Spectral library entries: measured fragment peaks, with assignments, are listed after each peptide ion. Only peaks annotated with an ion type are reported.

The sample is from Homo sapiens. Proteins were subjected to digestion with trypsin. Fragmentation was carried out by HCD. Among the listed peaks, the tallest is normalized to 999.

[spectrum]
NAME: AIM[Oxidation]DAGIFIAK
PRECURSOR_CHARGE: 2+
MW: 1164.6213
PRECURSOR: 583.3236
       M/Z  abundance      label
   120.082         20 F immonium
   129.103         93     y1-H2O
   130.088         34     y1-NH3
   147.114        157         y1
   157.135        999         a2
   185.130        374         b2
   201.124         41     y2-NH3
   218.152        268         y2
   261.128         36 IM[Oxidation] internal
   261.160         24 IF internal
   263.071        237 M[Oxidation]D internal
   268.169         41   b3-CH4SO
   318.184         90 GIF internal
   331.236        131         y3
   332.166         93         b3
   334.109        113 M[Oxidation]DA internal
   357.180         46 DAGI internal
   389.222         26 AGIF internal
   447.196         37         b4
   459.263        250 y9-CH4SO++
   478.307        343         y4
   491.261        159       y9++
   551.324         37 parent-CH4SO++
   591.390         30         y5
   648.411        463         y6
   719.451        409         y7
   771.407         76   b8-CH4SO
   834.477        500         y8
   917.516        371   y9-CH4SO
   981.513        527         y9
Confidence in the match: 99%

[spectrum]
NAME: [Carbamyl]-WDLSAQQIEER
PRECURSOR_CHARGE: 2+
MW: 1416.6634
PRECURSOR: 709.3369
       M/Z  abundance      label
   101.071         80 Q immonium
   159.092        375 W immonium
   175.119        236         y1
   201.124        135 LS internal
   202.098        173         a1
   230.093        346         b1
   242.150        295 QI internal
   304.162        193         y2
   345.120        778         b2
   370.208         80 QQI internal
   415.195         68     y3-H2O
   430.209        120         a3
   433.205        261         y3
   458.204        219         b3
   527.226        135     b4-H2O
   545.236         73         b4
   546.289        139         y4
   598.263         65     b5-H2O
   674.347        235         y5
   802.406        310         y6
   873.443        520         y7
   943.450         96     y8-NH3
   960.475        999         y8
  1073.559        202         y9
  1188.586        356        y10
Confidence in the match: 99%

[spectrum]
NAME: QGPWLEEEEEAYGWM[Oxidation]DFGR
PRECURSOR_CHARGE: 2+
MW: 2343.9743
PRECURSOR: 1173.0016
       M/Z  abundance      label
   159.093         78 W immonium
   175.120         87         y1
   232.142        163         y2
   243.136         70 LE internal
   256.147        216 PW-CO internal
   266.116        115     b3-NH3
   283.143        111         b3
   284.142        469 PW internal
   341.164        133 GPW internal
   379.212        457         y3
   397.227        154 PWL internal
   441.227         93         a4
   451.212         71     b4-H2O
   452.197        999     b4-NH3
   454.250         70 GPWL internal
   469.224         58         b4
   494.240        189         y4
   526.271        149 PWLE internal
   554.314         90         a5
   564.298         73     b5-H2O
   565.282        544     b5-NH3
   577.276        102   y5-CH4SO
   582.309        102         b5
   641.277        197         y5
   693.341         91     b6-H2O
   694.326        247     b6-NH3
   763.361         66   y6-CH4SO
   820.380        320   y7-CH4SO
   823.373        108     b7-NH3
   827.356        116         y6
   884.379        600         y7
   952.417         72     b8-NH3
   983.444        200   y8-CH4SO
  1047.444        395         y8
  1054.481        178   y9-CH4SO
  1080.467         90      y17++
  1118.482        324         y9
  1164.000        523 parent-H2O++
  1183.528        127  y10-CH4SO
  1247.525        198        y10
  1312.571        119  y11-CH4SO
  1376.571        190        y11
  1441.616        118  y12-CH4SO
  1505.615        181        y12
  1570.660        139  y13-CH4SO
  1634.658        232        y13
  1699.699        168  y14-CH4SO
  1745.686         65    y14-H2O
  1763.699        250        y14
  1812.787         61  y15-CH4SO
  1876.794         87        y15
Confidence in the match: 99%

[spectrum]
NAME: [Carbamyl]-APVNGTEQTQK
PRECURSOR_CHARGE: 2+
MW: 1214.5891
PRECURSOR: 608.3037
       M/Z  abundance      label
   101.071         35 Q immonium
   102.055         25 E immonium
   115.051         51         b1
   129.103         66     y1-H2O
   130.086         36     y1-NH3
   147.113         96         y1
   169.134        337 PV-CO internal
   197.129        236 PV internal
   212.103        141         b2
   258.145         31     y2-NH3
   275.171         27         y2
   283.176         42         a3
   311.172        142         b3
   376.219         51         y3
   504.278         32         y4
   542.277         67  y10-H2O++
   542.768        160  y10-NH3++
   551.281        999      y10++
   633.322         47         y5
   734.369         62         y6
   791.390        216         y7
   887.422         29     y8-H2O
   888.408         73     y8-NH3
   905.433        502         y8
  1004.502        114         y9
Confidence in the match: 99%